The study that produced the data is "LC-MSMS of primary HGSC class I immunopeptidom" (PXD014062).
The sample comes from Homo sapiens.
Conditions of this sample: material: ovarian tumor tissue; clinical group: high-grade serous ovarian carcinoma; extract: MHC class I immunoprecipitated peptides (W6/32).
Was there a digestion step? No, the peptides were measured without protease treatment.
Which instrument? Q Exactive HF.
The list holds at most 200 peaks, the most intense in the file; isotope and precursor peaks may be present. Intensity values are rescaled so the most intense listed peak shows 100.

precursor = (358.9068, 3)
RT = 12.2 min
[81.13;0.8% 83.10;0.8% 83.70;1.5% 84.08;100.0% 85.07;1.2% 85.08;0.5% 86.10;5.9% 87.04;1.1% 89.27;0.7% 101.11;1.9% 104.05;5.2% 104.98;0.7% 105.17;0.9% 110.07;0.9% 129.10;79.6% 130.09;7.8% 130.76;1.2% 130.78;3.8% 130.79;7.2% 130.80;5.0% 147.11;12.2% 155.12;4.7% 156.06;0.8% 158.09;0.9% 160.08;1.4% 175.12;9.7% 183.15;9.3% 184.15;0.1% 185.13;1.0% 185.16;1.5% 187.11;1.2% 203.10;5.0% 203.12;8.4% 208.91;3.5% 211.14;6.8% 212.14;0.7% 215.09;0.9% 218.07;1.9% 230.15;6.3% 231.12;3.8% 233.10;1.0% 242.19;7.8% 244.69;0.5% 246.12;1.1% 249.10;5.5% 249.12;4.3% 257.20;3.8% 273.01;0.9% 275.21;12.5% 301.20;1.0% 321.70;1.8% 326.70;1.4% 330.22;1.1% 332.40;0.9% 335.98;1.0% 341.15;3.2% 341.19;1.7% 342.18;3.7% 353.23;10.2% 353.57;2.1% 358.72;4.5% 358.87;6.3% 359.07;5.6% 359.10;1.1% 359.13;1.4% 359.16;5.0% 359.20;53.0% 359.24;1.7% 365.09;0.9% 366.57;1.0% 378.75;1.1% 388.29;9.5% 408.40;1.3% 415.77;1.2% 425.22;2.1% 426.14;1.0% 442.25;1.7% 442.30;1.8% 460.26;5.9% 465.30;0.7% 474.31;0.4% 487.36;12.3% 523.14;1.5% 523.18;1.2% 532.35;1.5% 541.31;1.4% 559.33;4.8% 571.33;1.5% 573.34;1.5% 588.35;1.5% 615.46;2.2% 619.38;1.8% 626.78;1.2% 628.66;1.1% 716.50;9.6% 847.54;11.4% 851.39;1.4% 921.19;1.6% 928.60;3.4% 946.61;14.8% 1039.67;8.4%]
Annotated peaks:
147.11 → y1 +K
275.21 → y2 +K
388.29 → y3 +I
487.36 → y4 +V
615.46 → y5 +K
716.50 → y6 +T
847.54 → y7 +M
946.61 → y8 +V
460.26 → b4
588.35 → b5 +K
928.60 → b8 +VIK
129.10 → y1-H2O
130.09 → y1-NH3
257.20 → y2-H2O
465.30 → y8-NH3(2+)
211.14 → b2-NH3
342.18 → b3-NH3
442.25 → b4-H2O
571.33 → b5-NH3
101.11 → a1
353.23 → prec-NH3(3+)
442.30 → int. TKVI
84.08 → immonium K-NH3
86.10 → immonium L/I
104.05 → immonium M
85.08 → immonium K-NH3 isotope
353.57 → prec-NH3(3+) isotope
Interpretation: KVMTKVIKK (0.99)
Chemical formula: C49H95N13O11S
Precursor error: -0.8 ppm
Intensity explained: 58%
Bonds covered: 8 of 8
Source protein: TPR and ankyrin repeat-containing protein 1 (TRANK1, O15050)
Position in protein: 805-813
Protein's organism: Homo sapiens